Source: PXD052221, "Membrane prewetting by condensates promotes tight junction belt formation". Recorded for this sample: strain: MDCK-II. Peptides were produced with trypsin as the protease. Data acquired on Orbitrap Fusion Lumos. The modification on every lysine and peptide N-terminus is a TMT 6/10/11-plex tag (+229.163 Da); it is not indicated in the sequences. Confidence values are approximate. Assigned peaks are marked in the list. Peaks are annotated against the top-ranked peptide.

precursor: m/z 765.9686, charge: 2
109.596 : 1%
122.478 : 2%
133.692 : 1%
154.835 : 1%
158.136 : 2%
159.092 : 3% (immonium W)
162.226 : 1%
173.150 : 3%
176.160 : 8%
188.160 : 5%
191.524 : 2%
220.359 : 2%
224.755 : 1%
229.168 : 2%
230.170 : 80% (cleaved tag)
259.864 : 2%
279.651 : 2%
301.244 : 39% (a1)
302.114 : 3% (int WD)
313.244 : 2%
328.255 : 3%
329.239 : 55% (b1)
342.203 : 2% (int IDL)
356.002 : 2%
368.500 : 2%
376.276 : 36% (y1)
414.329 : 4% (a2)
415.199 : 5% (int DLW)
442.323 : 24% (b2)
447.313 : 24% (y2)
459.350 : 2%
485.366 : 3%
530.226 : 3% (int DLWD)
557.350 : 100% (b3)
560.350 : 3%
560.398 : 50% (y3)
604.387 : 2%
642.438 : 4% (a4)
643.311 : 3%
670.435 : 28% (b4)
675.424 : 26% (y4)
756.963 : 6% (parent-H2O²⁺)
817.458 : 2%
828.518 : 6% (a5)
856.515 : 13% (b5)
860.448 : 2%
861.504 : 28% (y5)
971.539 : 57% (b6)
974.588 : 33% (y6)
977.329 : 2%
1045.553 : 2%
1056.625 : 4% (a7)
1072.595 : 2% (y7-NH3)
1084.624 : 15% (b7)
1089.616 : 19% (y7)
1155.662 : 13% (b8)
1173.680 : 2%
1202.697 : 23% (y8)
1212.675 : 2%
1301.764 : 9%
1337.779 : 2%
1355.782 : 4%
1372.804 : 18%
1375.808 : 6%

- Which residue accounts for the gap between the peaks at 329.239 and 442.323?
  The interval measures 113.084 and matches leucine or isoleucine (L/I), residue mass 113.084.

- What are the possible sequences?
  VIDLWDLAK
Reliability: firm, 99%
Other candidates: none close